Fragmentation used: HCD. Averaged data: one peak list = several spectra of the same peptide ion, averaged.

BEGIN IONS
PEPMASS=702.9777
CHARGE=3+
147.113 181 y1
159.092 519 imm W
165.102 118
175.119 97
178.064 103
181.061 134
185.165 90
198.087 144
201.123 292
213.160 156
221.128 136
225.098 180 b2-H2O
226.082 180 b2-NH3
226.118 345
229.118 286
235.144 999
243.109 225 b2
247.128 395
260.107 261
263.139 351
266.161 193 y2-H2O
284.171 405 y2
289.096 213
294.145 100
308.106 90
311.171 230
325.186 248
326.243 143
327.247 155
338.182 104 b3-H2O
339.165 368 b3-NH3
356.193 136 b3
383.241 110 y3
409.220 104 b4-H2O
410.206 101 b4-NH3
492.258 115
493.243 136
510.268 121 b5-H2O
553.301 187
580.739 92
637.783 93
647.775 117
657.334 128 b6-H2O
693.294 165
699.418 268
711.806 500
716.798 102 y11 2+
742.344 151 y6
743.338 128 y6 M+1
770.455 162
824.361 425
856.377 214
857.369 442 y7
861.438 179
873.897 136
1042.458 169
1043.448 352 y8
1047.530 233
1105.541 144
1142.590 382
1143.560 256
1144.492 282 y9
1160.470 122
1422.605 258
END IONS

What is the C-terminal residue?
Lysine, i.e. K.

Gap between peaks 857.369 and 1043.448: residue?
A residue mass of 186.079, that of tryptophan (W), matches the observed gap of 186.079.

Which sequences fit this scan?
1. QNLATFC[Carbamidomethyl]QTWDDEN[Deamidated]VHK (0.99)